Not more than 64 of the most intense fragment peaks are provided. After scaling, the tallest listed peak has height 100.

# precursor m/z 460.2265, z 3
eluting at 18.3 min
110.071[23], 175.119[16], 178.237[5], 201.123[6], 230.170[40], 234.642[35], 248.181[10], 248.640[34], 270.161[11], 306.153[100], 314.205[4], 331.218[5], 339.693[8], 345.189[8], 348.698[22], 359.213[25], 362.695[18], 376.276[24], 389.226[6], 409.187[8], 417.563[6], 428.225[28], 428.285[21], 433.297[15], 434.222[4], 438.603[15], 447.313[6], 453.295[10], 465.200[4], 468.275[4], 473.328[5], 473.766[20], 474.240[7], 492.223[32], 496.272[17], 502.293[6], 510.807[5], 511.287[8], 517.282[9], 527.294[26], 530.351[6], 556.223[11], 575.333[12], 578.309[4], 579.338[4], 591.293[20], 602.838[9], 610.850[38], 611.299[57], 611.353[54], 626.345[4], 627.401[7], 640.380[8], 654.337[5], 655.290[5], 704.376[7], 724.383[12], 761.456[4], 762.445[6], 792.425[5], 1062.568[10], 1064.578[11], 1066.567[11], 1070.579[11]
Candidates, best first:
#1 [TMT6plex]-EHDLVM[Oxidation]SM[Oxidation]R (confidence 0.99)
Molecular formula: C53[13C]4H96N15[15N]O19S2
Calculated mass: 1377.6584 Da
Precursor mass error: -0.5 ppm
Taxon: Felis catus
Measured neutral mass: 1377.658 Da
Order not fixed by the main ion series: S7-M8
Peak annotations:
ion	m/z
immonium H	110.071
y1	175.119
intact tag	230.170
b2 2+	248.640
b3 2+	306.153
a1	331.218
y3-CH4SO	345.189
b1	359.213
b4 2+	362.695
y3	409.187
a2	468.275
y4-CH4SO	492.223
b2	496.272
y4	556.223
y5-CH4SO	591.293
b3	611.299
y5	655.290
y6-CH4SO	704.376
b4	724.383

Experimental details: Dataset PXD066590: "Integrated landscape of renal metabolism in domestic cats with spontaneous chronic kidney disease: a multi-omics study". This sample is of Felis catus origin. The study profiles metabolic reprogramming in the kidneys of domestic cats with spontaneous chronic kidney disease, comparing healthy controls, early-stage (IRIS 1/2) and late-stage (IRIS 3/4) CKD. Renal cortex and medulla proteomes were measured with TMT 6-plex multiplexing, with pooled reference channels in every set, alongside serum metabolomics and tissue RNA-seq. Sample conditions: material: kidney medulla. Proteins were digested with trypsin. The mass spectrometer was Orbitrap Fusion Lumos.